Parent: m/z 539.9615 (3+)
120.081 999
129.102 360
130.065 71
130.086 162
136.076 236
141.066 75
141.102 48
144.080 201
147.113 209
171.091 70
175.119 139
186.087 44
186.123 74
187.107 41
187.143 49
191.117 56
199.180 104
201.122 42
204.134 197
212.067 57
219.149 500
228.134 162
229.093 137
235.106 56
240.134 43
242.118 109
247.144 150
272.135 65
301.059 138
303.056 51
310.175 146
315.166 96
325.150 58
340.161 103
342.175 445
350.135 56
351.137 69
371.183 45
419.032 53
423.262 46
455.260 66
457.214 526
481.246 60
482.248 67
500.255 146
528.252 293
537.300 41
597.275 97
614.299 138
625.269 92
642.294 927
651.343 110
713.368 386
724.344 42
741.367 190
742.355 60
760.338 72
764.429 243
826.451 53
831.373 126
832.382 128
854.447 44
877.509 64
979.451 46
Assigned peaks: b6 at 642.294 | b4 at 457.214 | LNN internal at 342.175 | a7 at 713.368 | y1-H2O at 129.102 | b5 at 528.252 | y6 at 764.429 | imm Y at 136.076 | y1 at 147.113 | b7 at 741.367 | y1-NH3 at 130.086 | a5 at 500.255 | y2 at 310.175 | a6 at 614.299 | y5 at 651.343 | b6-NH3 at 625.269 | LLNN internal at 455.260 | b2 at 272.135 | y7 at 877.509 | a8 at 826.451 | y3 at 423.262 | b7++ at 371.183 | b8 at 854.447 | b7-NH3 at 724.344 | y4 at 537.300
Assignment: RDANANVLLNNLYK
Match confidence: near certain, 99%
Also possible: -
PTMs: none
Monoisotopic mass: 1616.8635 Da
Mass error: -0.5 ppm
Intensity explained: 52%
Bond coverage: 11 of 13
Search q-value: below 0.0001
From protein: DNA gyrase subunit A (gyrA, A0A0B6ALX9)
Species: Priestia megaterium

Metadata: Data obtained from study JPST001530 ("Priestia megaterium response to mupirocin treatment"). Biological source: Priestia megaterium NBRC 15308 = ATCC 14581. Recorded for this sample: strain: NBRC 15308 (ATCC 14581). For digestion, trypsin was used. Tandem mass spectra were obtained on Q Exactive.